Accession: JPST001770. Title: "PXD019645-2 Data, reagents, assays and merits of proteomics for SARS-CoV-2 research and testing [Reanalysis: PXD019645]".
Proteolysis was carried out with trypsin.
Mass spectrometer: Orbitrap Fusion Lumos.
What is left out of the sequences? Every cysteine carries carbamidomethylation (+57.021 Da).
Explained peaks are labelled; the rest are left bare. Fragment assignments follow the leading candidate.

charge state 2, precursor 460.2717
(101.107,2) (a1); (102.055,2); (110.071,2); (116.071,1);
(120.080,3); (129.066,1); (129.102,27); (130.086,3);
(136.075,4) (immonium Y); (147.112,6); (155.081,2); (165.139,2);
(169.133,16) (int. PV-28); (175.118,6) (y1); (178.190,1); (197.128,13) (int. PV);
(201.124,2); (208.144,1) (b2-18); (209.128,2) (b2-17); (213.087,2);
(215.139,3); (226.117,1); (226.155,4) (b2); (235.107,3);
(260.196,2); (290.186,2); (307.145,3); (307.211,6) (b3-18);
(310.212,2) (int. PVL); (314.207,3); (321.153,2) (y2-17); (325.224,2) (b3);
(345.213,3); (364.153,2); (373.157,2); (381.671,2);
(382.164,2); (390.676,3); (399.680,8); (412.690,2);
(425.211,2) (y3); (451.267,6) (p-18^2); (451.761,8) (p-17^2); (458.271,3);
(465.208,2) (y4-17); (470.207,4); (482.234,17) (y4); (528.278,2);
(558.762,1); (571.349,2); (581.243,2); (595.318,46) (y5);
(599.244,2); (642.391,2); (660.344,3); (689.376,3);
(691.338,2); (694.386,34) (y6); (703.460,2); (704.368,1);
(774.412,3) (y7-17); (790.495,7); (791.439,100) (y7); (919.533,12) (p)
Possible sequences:
1. KPVLGSYR, secure
Modified residues: none
Chemical formula: C42H70N12O11
Theoretical neutral mass: 918.5287 Da
Share of listed intensity explained: 69%
Bond coverage: 6 of 7
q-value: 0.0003
Order not shown by the fragments: S6-Y7